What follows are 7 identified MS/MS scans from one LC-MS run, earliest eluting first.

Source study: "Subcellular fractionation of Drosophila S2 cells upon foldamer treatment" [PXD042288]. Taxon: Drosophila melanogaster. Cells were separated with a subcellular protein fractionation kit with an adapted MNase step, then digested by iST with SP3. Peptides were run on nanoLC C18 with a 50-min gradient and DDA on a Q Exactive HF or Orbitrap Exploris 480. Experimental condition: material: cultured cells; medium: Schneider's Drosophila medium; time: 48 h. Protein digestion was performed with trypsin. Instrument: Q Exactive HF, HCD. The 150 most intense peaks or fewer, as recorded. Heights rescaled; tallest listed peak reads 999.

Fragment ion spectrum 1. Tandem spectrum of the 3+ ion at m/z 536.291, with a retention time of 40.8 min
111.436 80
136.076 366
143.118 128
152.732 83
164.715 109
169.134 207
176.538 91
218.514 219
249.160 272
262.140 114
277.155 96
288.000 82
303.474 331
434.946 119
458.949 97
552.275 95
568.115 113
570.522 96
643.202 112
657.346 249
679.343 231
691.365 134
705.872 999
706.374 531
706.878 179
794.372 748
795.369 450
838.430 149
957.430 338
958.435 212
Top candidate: VPPPIHQFSQTLDK
Confidence in the match: 90%
Calculated monoisotopic mass: 1605.8515 Da
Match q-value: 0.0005
Precursor neutral mass: 1605.851 Da
Explained peaks:
169.13  a2
262.14  y2
552.28  y9²⁺
657.35  y11²⁺
691.37  y6
705.87  y12²⁺
706.37  y12²⁺ isotope
706.88  y12²⁺ 2nd isotope
838.43  y7

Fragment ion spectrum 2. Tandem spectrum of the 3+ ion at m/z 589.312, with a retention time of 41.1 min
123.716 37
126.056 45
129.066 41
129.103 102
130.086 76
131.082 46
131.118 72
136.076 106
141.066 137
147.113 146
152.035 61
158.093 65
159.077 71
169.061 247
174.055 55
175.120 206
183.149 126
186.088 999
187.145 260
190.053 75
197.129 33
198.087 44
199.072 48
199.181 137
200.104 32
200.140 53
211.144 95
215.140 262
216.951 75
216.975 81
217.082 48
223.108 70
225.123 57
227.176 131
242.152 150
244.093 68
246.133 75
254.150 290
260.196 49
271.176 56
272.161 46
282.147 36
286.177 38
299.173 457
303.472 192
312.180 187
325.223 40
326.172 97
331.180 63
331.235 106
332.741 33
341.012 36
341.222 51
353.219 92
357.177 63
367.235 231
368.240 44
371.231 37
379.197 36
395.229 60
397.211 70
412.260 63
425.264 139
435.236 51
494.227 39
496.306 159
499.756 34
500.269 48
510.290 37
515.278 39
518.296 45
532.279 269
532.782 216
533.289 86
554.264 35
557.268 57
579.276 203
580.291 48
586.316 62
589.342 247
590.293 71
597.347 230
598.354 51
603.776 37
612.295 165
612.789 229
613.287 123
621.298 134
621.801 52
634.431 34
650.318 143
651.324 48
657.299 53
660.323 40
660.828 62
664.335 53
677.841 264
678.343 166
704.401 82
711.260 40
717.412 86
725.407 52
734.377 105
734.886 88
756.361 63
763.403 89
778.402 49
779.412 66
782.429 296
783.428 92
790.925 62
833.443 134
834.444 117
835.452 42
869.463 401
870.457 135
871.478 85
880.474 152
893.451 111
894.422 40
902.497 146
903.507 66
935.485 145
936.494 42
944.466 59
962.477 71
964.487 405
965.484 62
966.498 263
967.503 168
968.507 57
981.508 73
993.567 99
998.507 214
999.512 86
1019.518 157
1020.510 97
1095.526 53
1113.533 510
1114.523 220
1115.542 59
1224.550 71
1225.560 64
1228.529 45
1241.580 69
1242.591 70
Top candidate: ANLLLQDESGQTALHR
Confidence in the match: 99%
Calculated monoisotopic mass: 1764.9119 Da
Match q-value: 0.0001
Precursor neutral mass: 1764.914 Da
Explained peaks:
158.09  a2
169.06  b2-NH3
175.12  y1
186.09  b2
199.07  int(ES-H2O)
199.18  int(LL-CO)
217.08  int(ES)
227.18  int(LL)
242.15  int(LQ)
244.09  int(QD)
271.18  a3
282.15  b3-NH3
286.18  int(TAL)
299.17  b3
312.18  y2
341.22  int(NLL)
357.18  int(LQD)
395.23  b4-NH3
412.26  b4
425.26  y3
435.24  y8²⁺
496.31  y4
499.76  y9²⁺
557.27  y10²⁺
597.35  y5
598.35  y5 isotope
612.30  y11-H2O²⁺
612.79  y11-NH3²⁺
613.29  y11-NH3²⁺ isotope
621.30  y11²⁺
621.80  y11²⁺ isotope
677.84  y12²⁺
678.34  y12²⁺ isotope
725.41  y6
734.38  y13²⁺
782.43  y7
783.43  y7 isotope
790.93  y14²⁺
869.46  y8
966.50  b9-H2O
967.50  b9-H2O isotope
968.51  b9-H2O 2nd isotope
998.51  y9
999.51  y9 isotope
1095.53  y10-H2O
1113.53  y10
1224.55  y11-NH3
1225.56  y11-NH3 isotope
1241.58  y11
1242.59  y11 isotope

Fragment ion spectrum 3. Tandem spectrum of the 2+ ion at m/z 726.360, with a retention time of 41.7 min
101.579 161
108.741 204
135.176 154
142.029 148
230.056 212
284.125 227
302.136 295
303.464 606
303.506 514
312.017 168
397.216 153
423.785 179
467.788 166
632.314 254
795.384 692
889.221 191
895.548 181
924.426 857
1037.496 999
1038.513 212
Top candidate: VDSILEYSQNQR
Confidence in the match: 90%
Calculated monoisotopic mass: 1450.7052 Da
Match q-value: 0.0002
Precursor neutral mass: 1450.705 Da
Explained peaks:
284.13  b3-H2O
302.14  b3
397.22  b4-H2O
632.31  y5
795.38  y6
924.43  y7
1037.50  y8

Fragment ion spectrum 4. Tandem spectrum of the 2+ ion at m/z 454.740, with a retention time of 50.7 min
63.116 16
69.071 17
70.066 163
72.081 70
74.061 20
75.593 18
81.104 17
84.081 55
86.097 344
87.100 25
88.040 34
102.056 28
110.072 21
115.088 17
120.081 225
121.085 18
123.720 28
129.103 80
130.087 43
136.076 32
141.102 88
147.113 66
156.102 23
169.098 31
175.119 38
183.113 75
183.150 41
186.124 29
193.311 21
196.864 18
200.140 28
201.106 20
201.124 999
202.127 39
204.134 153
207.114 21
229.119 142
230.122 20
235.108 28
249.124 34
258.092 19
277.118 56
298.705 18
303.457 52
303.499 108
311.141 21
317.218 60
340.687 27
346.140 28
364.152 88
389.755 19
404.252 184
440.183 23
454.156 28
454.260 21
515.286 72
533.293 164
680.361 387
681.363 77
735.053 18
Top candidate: DLFESLGK
Confidence in the match: 99%
Calculated monoisotopic mass: 907.4651 Da
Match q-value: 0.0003
Precursor neutral mass: 907.465 Da
Explained peaks:
84.08  immonium K-NH3
86.10  immonium L/I
87.10  immonium L/I isotope
88.04  a1
102.06  immonium E
120.08  immonium F
121.09  immonium F isotope
129.10  y1-H2O
130.09  y1-NH3
147.11  y1
186.12  y2-H2O
201.12  a2
202.13  a2 isotope
204.13  y2
229.12  b2
230.12  b2 isotope
249.12  int(FE-CO)
277.12  int(FE)
317.22  y3
340.69  y6²⁺
346.14  int(FES-H2O)
364.15  int(FES)
404.25  y4
515.29  y5-H2O
533.29  y5
680.36  y6
681.36  y6 isotope

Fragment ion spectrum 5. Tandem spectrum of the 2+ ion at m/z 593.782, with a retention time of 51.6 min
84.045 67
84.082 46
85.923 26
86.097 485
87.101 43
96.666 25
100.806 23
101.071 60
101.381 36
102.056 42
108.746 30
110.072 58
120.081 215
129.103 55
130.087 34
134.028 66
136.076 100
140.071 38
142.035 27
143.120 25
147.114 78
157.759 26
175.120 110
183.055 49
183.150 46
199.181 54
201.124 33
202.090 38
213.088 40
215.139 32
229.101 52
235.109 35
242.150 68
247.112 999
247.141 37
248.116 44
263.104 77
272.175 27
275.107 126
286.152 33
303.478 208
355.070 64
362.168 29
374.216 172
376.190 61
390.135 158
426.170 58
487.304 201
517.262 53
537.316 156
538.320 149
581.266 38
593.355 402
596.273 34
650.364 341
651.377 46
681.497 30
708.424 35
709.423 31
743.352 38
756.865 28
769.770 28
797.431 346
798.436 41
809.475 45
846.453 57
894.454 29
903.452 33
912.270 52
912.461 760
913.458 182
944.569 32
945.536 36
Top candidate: C[+58.0055]IDFYIAQR
Confidence in the match: 90%
Precursor neutral mass: 1185.549 Da
Explained peaks:
84.05  immonium Q-NH3
86.10  immonium L/I
87.10  immonium L/I isotope
101.07  immonium Q
120.08  immonium F
134.03  a1
136.08  immonium Y
175.12  y1
235.11  int(DF-CO)
247.11  a2
248.12  a2 isotope
263.10  int(DF)
275.11  b2
286.15  y2-NH3
374.22  y3
376.19  int(IDF)
390.14  b3
426.17  int(DFY)
487.30  y4
650.36  y5
797.43  y6
798.44  y6 isotope
894.45  y7-H2O
912.46  y7
913.46  y7 isotope

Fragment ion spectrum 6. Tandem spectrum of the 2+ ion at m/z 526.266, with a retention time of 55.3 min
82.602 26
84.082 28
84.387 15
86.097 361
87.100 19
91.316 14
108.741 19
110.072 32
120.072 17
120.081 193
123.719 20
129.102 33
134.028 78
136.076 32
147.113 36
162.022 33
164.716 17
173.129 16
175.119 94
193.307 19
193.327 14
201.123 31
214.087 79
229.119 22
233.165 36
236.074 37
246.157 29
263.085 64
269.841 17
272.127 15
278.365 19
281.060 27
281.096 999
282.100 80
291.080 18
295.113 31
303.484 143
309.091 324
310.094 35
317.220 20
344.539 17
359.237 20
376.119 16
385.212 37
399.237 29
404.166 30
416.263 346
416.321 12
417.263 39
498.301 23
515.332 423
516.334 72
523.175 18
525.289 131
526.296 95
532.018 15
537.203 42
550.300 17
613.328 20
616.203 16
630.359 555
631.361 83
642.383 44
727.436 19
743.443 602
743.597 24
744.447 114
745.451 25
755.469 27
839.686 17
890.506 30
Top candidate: C[+58.0055]FLDVGLAR
Confidence in the match: 90%
Precursor neutral mass: 1050.517 Da
Explained peaks:
86.10  immonium L/I
87.10  immonium L/I isotope
120.08  immonium F
134.03  a1
175.12  y1
201.12  int(LD-CO)
229.12  int(LD)
246.16  y2
272.13  int(DVG)
281.10  a2
282.10  a2 isotope
291.08  b2-H2O
309.09  b2
310.09  b2 isotope
359.24  y3
385.21  int(LDVG)
399.24  y4-NH3
404.17  b3-H2O
416.26  y4
417.26  y4 isotope
498.30  y5-NH3
515.33  y5
516.33  y5 isotope
537.20  b4
613.33  y6-NH3
630.36  y6
631.36  y6 isotope
743.44  y7
744.45  y7 isotope
745.45  y7 2nd isotope
890.51  y8

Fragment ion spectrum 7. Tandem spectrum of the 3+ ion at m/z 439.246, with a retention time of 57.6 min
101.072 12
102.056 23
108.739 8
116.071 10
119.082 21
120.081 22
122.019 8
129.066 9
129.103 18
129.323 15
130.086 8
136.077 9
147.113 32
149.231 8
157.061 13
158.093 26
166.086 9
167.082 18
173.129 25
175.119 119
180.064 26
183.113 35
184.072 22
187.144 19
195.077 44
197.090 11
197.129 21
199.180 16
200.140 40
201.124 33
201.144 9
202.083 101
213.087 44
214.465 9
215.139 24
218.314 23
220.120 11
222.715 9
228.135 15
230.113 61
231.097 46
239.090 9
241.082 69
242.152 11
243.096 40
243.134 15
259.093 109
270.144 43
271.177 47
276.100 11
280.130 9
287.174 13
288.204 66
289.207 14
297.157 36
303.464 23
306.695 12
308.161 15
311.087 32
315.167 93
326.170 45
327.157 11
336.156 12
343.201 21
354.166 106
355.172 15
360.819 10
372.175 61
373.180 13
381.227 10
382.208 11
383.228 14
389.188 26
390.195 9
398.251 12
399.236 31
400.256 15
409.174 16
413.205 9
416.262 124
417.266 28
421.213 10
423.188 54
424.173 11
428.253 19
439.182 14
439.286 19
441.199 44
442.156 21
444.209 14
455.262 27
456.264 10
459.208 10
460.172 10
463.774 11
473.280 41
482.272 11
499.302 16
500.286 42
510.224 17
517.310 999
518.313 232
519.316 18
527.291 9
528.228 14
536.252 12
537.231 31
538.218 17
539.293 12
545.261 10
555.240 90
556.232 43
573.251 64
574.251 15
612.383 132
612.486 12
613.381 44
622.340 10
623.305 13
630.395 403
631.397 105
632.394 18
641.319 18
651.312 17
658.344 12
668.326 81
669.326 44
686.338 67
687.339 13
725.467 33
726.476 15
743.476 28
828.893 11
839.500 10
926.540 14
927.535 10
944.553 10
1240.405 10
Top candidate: EELSNILTQLR
Confidence in the match: 99%
Calculated monoisotopic mass: 1314.7143 Da
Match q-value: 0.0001
Precursor neutral mass: 1314.716 Da
Explained peaks:
101.07  immonium Q
102.06  a1
158.09  y1-NH3
173.13  int(LS-CO)
175.12  y1
183.11  int(LS-H2O)
184.07  int(SN-H2O)
187.14  int(LT-CO)
197.13  int(LT-H2O)
200.14  int(NI-CO)
201.12  int(LS)
201.14  int(NI-CO) isotope
202.08  int(SN)
215.14  int(LT)
228.14  int(NI)
230.11  int(TQ)
231.10  a2
241.08  b2-H2O
242.15  int(QL)
243.13  int(EL)
259.09  b2
271.18  y2-NH3
288.20  y2
289.21  y2 isotope
297.16  int(LSN-H2O)
306.70  y5-H2O²⁺
315.17  int(LSN)
343.20  int(LTQ)
354.17  b3-H2O
355.17  b3-H2O isotope
372.18  b3
373.18  b3 isotope
398.25  y3-H2O
399.24  y3-NH3
416.26  y3
417.27  y3 isotope
428.25  int(LSNI)
441.20  b4-H2O
444.21  int(ELSN)
459.21  b4
463.77  y8-H2O²⁺
499.30  y4-H2O
500.29  y4-NH3
517.31  y4
518.31  y4 isotope
519.32  y4 2nd isotope
545.26  a5
555.24  b5-H2O
573.25  b5
574.25  b5 isotope
612.38  y5-H2O
613.38  y5-H2O isotope
630.40  y5
631.40  y5 isotope
658.34  a6
668.33  b6-H2O
669.33  b6-H2O isotope
686.34  b6
687.34  b6 isotope
725.47  y6-H2O
726.48  y6-H2O isotope
743.48  y6
926.54  y8-H2O
944.55  y8